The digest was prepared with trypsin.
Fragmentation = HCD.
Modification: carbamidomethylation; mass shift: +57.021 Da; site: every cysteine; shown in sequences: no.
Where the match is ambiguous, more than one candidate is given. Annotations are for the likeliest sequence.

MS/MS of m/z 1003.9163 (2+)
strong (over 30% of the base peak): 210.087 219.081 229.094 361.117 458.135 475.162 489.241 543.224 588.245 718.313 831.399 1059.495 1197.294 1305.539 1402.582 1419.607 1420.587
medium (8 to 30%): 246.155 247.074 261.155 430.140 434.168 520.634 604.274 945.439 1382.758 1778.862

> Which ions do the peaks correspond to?
- y6, 718.31
- b4, 475.16
- b5, 588.25
- y12, 1419.61
- int. NN, 229.09
- b3, 361.12
- y4, 489.24
- b4-17, 458.14
- y7, 831.40
- a2, 219.08
- y9, 1059.50
- y12-17, 1402.58
- y11, 1305.54
- y2, 261.16
- y5, 604.27
- b2, 247.07
- y8, 945.44

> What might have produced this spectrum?
DMNNINDMNNINDNNNK - very high